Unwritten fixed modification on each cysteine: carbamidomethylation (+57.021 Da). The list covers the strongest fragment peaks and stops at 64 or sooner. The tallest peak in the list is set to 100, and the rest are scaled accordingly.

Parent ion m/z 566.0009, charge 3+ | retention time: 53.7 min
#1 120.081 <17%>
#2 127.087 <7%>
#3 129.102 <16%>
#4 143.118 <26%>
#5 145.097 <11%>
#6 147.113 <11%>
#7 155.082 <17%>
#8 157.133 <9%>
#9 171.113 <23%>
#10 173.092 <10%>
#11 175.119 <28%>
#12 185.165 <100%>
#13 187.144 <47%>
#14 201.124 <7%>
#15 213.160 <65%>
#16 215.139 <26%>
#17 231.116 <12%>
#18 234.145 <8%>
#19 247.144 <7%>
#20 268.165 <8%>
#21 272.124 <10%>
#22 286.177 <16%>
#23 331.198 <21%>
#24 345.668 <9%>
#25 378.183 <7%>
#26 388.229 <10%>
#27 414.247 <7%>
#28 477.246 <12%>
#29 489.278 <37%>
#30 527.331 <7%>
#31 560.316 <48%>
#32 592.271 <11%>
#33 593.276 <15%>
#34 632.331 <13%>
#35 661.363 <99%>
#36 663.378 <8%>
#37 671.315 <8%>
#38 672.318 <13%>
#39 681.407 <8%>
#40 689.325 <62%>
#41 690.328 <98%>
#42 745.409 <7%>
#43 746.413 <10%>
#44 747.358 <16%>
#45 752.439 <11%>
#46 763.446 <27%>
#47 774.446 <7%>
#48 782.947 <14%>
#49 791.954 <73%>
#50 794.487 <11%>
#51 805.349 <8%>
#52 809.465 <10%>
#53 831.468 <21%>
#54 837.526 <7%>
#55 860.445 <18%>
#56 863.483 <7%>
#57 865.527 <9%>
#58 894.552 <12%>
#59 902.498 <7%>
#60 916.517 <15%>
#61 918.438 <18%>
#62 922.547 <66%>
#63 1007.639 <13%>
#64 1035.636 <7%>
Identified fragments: 175.12 is y1, 388.23 is y3, 489.28 is y4, 560.32 is y5, 661.36 is y6, 774.45 is y7, 831.47 is y8, 902.50 is y9, 763.45 is y15^2, 791.95 is y16^2, 171.11 is b2, 527.33 is b5, 681.41 is b7, 794.49 is b8, 865.53 is b9, 922.55 is b10, 1035.64 is b11, 782.95 is y16-H2O^2, 752.44 is b16-H2O^2, 143.12 is a2, 837.53 is a9, 894.55 is a10, 1007.64 is a11, 268.17 is internal-PGL, 286.18 is internal-ITA, 414.25 is internal-GSLR
Best match: IGSLRPGLAGITATNVR
Assignment confidence: almost certain
Could also be: nothing close
PTMs: none
Molecular formula: C73H130N24O22
Calculated mass: 1694.9792 Da
Mass error: +1.0 ppm
Share of listed intensity explained: 44%
Bond coverage: 12 of 16
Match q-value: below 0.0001
Species: Myxococcus xanthus
Stretches of unproven order: S3-R5, P6-G7, N15-V16

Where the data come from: Taxon: Myxococcus xanthus DK 1622. The enzyme used for digestion was trypsin. Instrument used: Q Exactive.